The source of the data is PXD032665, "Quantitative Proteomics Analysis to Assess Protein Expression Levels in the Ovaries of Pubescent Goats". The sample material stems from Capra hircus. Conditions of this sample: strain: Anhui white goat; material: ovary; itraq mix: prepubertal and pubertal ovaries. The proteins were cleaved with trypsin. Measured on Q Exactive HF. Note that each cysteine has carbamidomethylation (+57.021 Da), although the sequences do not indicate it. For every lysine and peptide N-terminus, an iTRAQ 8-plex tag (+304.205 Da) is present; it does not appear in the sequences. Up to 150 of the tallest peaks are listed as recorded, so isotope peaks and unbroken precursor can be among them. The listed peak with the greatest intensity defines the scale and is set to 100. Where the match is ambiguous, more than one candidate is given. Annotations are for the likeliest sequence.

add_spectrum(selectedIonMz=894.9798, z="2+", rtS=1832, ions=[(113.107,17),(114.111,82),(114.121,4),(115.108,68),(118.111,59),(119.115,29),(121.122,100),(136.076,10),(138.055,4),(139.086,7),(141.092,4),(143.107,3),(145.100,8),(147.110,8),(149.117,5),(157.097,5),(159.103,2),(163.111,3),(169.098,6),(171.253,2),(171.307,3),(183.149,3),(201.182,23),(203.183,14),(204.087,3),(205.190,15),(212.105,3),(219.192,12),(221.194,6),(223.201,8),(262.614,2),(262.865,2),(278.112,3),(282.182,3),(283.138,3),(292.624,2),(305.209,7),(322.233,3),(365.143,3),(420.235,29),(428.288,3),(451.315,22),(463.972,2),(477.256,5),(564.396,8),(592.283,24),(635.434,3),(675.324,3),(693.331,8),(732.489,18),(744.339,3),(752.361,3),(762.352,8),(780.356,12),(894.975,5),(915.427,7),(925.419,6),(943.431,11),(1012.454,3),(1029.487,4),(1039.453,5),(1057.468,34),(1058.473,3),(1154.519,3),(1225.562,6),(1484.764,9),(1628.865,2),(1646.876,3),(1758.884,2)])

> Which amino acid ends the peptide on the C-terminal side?
Lysine, written K.

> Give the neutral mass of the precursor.
1787.945 Da, which is the difference m/z − 1.00728 multiplied by 2.

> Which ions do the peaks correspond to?
451.315 y1 +K
564.396 y2 +L
635.434 y3 +A
732.489 y4 +P
420.235 b1 +D
477.256 b2 +G
592.283 b3 +D
693.331 b4 +T
780.356 b5 +S
943.431 b6 +Y
1057.468 b7 +N
1154.519 b8 +P
1225.562 b9 +A
675.324 b4-H2O
762.352 b5-H2O
925.419 b6-H2O
1039.453 b7-H2O
915.427 a6
894.975 precursor^2
169.098 int. PA
278.112 int. YN
283.138 int. NPA
365.143 int. SYN
136.076 Imm-Y
305.209 cleaved tag
113.107 reporter ion
114.111 reporter ion
114.121 reporter ion
115.108 reporter ion
118.111 reporter ion
119.115 reporter ion
121.122 reporter ion
1058.473 b7 iso1

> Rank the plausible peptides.
DGDTSYNPALK (99%)